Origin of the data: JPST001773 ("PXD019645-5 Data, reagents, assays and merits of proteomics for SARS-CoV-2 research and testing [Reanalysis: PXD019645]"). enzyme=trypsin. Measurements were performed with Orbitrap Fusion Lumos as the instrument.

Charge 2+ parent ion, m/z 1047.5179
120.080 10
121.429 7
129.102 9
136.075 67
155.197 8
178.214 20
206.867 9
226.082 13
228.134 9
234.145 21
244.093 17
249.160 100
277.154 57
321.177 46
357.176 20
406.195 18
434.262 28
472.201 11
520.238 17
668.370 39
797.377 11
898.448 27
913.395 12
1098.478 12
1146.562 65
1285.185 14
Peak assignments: 234.145 y2 +SK, 321.177 y3 +S, 434.262 y4 +L, 898.448 y8, 1146.562 y10 +TF, 277.154 b2 +YI, 406.195 b3 +E, 520.238 b4 +N, 129.102 y1-H2O, 249.160 a2, 226.082 internal EN-H2O, 228.134 internal NL, 244.093 internal EN, 357.176 internal IEN, 472.201 internal ENLD, 120.080 immonium F, 136.075 immonium Y
Putative peptide: YIENLDSITFTESFLSSK
Confidence: 0.99
Competing matches: nothing close
Calculated monoisotopic mass: 2093.0205 Da | Precursor error: +0.4 ppm | Stretches of unproven order: Y1-I2, L5-I8, T9-F10, T11-F14, S17-K18